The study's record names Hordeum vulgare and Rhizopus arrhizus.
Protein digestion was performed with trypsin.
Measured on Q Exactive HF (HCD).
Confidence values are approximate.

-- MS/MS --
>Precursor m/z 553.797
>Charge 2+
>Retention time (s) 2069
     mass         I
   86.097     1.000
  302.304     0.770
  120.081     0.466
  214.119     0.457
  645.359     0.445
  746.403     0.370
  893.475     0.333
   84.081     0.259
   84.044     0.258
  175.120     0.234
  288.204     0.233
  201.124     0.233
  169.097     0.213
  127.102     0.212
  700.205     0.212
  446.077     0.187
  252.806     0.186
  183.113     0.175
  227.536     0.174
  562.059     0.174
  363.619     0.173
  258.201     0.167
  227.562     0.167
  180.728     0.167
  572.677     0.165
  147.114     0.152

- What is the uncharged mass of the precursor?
  Neutral mass = 2 × (m/z − 1.00728) = 1105.579 Da.

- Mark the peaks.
  84.044 imm. E-H2O, 86.097 imm. L/I, 120.081 imm. F, 175.120 y1+, 214.119 b2+, 288.204 y2+, 645.359 y5+, 746.403 y6+, 893.475 y7+

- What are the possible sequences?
  - VNFTIDELR [very likely, 95%]

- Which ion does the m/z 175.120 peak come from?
  For m/z 175.120, the assignment is y1+: the last residue (R), charge 1+.

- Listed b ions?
  b2.

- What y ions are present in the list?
  y1, y2, y5, y6 and y7.

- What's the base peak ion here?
  You are looking at imm. L/I at m/z 86.097, which corresponds to the immonium ion of leucine or isoleucine.